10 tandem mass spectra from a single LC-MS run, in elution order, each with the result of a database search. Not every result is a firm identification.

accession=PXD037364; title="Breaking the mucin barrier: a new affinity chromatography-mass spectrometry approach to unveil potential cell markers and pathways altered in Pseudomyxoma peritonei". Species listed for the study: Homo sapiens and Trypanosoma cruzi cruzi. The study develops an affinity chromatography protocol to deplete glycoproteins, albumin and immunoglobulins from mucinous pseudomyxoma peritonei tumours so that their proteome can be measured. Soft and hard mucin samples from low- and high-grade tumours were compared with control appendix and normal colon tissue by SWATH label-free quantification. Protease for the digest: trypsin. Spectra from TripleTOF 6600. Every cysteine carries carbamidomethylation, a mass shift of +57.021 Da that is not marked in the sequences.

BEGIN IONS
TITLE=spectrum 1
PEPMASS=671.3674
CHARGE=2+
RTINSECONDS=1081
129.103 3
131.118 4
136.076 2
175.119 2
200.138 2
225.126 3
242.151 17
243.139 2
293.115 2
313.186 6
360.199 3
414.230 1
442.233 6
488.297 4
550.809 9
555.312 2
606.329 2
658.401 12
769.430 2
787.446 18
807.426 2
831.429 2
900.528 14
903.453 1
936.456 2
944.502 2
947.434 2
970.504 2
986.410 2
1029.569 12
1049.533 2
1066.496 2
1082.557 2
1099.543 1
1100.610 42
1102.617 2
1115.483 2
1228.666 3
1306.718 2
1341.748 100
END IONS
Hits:
* LAGAEEVLEAALR (45%)
Matched peaks:
y1	175.119
b3	242.151
b4	313.186
b5	442.233
y10^2	550.809
y12-NH3^2	606.329
y8	900.528
y9	1029.569
y10	1100.610
y12	1228.666
precursor	1341.748

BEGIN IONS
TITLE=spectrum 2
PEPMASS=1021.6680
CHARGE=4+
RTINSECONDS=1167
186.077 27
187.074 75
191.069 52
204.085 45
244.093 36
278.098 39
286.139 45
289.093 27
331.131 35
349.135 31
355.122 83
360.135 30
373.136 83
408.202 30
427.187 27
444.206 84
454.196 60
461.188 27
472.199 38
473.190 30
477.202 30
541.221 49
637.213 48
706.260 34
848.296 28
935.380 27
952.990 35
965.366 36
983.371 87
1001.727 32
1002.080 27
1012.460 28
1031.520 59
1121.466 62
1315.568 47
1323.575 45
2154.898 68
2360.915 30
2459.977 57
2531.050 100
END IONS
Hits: no confident match

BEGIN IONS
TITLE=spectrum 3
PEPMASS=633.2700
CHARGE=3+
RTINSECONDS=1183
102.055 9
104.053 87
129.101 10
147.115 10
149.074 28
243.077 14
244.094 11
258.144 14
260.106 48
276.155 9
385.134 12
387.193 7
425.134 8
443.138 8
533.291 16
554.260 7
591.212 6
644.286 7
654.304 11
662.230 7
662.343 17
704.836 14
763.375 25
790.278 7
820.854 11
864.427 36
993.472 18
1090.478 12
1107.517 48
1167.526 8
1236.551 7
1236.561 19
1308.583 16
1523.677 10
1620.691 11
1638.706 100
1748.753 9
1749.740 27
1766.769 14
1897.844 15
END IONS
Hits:
* MQEQEETM[+15.9949]WRQEEK (45%)
* M[+15.9949]QEQEETMWRQEEK (30%)
Too few site-determining ions to place the modification firmly.
Matched peaks (first sequence):
imm. E	102.055
imm. M	104.053
y1-H2O	129.101
y1	147.115
b2-NH3	243.077
y2-H2O	258.144
b2	260.106
y2	276.155
y12-H2O	1620.691
y12	1638.706
y13-H2O	1748.753
y13-NH3	1749.740
y13	1766.769
Probably mixed in: MQNDTAENETTEKEEK (3+), giving y4 533.291, y7 864.427, y8 993.472, y9 1107.517, y10 1236.561, y13 1523.677

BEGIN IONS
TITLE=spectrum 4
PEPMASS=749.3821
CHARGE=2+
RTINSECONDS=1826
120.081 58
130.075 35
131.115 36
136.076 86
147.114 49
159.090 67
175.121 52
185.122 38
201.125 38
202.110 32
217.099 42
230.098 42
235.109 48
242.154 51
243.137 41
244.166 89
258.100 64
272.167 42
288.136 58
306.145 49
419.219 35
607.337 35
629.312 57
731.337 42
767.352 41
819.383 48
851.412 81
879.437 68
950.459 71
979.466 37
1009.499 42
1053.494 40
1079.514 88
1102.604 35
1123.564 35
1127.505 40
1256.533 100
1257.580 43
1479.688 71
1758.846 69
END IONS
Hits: none found

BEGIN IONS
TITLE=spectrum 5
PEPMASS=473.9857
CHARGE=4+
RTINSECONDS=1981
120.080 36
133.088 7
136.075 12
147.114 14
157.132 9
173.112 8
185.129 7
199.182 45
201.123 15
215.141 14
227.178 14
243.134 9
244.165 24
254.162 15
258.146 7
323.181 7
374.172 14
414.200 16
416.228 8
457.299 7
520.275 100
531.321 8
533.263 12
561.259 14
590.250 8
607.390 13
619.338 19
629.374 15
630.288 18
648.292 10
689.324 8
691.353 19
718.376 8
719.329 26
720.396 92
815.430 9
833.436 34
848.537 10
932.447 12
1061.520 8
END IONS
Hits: none found

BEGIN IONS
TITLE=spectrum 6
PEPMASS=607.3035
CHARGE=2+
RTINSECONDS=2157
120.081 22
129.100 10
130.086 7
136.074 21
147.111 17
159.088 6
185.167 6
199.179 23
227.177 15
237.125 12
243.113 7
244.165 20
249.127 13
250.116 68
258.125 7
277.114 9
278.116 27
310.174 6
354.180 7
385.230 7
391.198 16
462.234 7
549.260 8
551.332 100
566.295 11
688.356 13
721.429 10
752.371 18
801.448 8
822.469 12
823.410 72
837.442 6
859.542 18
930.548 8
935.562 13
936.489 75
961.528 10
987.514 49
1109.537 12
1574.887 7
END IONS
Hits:
* NYLAWYQQK (85%)
Matched intensity: 45%
Matched peaks:
y1-NH3	130.086
imm. Y	136.074
y1	147.111
a2	250.116
int. AW	258.125
b2	278.116
b3	391.198
b4	462.234
y4-NH3	549.260
y4	566.295
y5	752.371
y6	823.410
y7	936.489

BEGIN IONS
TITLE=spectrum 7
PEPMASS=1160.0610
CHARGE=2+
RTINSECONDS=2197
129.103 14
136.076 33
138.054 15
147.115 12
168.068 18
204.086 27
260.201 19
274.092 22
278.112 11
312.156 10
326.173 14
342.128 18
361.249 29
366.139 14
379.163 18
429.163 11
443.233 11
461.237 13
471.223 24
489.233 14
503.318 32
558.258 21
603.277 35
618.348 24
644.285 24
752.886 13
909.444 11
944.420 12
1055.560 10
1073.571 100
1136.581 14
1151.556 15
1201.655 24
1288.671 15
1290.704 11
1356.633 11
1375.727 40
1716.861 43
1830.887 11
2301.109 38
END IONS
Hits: no confident match

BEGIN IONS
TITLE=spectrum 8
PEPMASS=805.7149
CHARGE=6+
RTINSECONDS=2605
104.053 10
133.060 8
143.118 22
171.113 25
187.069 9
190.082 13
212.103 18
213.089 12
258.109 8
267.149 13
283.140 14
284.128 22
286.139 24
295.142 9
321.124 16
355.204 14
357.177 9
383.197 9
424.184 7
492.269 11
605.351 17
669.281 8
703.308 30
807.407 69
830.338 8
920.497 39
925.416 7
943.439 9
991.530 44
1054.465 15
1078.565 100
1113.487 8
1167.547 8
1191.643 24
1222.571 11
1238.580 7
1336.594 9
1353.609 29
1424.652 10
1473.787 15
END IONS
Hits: no confident match

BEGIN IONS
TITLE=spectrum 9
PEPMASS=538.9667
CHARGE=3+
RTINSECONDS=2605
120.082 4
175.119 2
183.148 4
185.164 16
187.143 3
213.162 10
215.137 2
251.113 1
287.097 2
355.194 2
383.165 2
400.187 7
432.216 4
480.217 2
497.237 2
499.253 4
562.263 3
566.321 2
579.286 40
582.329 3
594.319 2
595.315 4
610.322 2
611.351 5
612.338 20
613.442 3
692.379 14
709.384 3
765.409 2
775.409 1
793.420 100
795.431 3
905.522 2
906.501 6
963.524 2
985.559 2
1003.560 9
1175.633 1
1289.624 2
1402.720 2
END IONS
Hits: not identified

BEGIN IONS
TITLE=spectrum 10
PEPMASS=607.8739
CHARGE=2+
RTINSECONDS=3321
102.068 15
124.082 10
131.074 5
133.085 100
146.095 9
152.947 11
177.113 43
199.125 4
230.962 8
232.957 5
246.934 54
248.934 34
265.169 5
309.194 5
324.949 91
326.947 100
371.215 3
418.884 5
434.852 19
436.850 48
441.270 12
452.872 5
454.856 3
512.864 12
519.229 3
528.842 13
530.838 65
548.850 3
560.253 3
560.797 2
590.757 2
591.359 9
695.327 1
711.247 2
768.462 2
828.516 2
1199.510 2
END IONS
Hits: no confident match